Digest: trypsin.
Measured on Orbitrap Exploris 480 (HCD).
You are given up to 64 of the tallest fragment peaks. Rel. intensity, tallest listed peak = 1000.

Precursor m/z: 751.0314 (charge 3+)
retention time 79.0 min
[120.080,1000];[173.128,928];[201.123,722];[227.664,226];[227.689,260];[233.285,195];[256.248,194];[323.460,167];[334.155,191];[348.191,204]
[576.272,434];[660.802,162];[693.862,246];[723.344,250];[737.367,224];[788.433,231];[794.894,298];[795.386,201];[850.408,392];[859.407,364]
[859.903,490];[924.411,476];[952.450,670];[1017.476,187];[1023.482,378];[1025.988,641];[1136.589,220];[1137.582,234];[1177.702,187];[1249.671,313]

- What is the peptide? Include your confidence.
  SLFWEN[Deamidated]SHLLVNSFADNTR [98%]

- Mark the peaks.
  y5 576.272, y6 +F 723.344, y8 +NS 924.411, y9 +V 1023.482, y10 +L 1136.589, y11 +L 1249.671, y12++ +H 693.862, y13++ +S 737.367, y14++ +N[Deamidated] 794.894, y15++ +E 859.407, y16++ +W 952.450, y17++ +F 1025.988, b2 +SL 201.123, b3 +F 348.191, y15-H2O++ 850.408, y17-NH3++ 1017.476, a2 173.128, internal FW 334.155, imm(F) 120.080, y15++ isotope 859.903

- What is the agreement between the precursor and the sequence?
  The computed m/z is 751.0308; the error is therefore +0.8 ppm.